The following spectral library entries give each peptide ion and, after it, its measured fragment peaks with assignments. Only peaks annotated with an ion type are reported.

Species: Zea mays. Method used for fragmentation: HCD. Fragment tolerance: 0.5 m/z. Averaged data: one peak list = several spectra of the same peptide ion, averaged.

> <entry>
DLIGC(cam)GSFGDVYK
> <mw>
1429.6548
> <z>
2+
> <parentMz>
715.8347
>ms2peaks
(136.01,0.20) <immonium Y>
(147.19,0.14) <y1>
(201.18,1.00) <a2>
(229.15,0.69) <b2>
(310.22,0.19) <y2>
(342.21,0.09) <b3>
(399.24,0.06) <b4>
(409.29,0.15) <y3>
(524.36,0.07) <y4>
(545.33,0.05) <y10²⁺>
(563.36,0.05) <y5-H2O>
(581.40,0.17) <y5>
(582.36,0.08) <y5 isotope>
(728.42,0.14) <y6>
(729.49,0.06) <y6 isotope>
(815.51,0.14) <y7>
(816.55,0.09) <y7 isotope>
(872.52,0.36) <y8>
(873.50,0.22) <y8 isotope>
(1032.56,0.18) <y9>
(1033.51,0.12) <y9 isotope>
(1071.58,0.05) <y10-H2O>
(1089.56,0.81) <y10>
(1090.53,0.58) <y10 isotope>
(1202.62,0.09) <y11>
(1203.66,0.08) <y11 isotope>
Est. probability: 99%